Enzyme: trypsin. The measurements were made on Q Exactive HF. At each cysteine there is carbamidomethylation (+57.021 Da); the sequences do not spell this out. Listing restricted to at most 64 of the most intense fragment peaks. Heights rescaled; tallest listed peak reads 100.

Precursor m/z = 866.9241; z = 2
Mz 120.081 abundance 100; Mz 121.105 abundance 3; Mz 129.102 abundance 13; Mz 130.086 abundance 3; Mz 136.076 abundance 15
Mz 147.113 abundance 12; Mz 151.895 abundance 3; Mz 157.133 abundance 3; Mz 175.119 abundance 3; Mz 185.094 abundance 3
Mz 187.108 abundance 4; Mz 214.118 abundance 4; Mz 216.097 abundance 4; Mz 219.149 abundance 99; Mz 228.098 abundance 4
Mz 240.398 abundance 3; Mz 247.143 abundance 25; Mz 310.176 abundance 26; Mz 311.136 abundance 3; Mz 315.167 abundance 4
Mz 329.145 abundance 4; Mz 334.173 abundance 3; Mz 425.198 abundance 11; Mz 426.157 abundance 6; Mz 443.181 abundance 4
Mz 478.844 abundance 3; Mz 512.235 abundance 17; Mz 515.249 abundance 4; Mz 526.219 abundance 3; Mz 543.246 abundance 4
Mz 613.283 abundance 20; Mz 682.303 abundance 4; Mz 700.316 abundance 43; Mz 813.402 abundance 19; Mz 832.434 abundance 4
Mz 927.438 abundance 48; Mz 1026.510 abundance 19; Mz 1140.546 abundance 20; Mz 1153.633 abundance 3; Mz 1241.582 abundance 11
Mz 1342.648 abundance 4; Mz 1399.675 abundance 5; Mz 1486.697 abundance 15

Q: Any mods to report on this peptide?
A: No reportable modification.

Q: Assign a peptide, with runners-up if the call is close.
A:
* FVSGTTNVNLSTSDYK	confident, 99%

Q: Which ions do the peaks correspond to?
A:
imm F: 120.08
a2: 219.15
y8: 927.44
y6: 700.32
y2: 310.18
b2: 247.14
y10: 1140.55
y5: 613.28
y9: 1026.51
y7: 813.40
y4: 512.24
y14: 1486.70
imm Y: 136.08
y1-H2O: 129.10
y1: 147.11
y11: 1241.58
y3: 425.20
y13: 1399.68
int. VS: 187.11
int. TN: 216.10
y12: 1342.65
int. TNV: 315.17
int. NV: 214.12
y6-H2O: 682.30
y1-NH3: 130.09
b3: 334.17

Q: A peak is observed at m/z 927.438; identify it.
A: That peak, m/z 927.438, is y8: the last 8 residues (NLSTSDYK), charge 1+.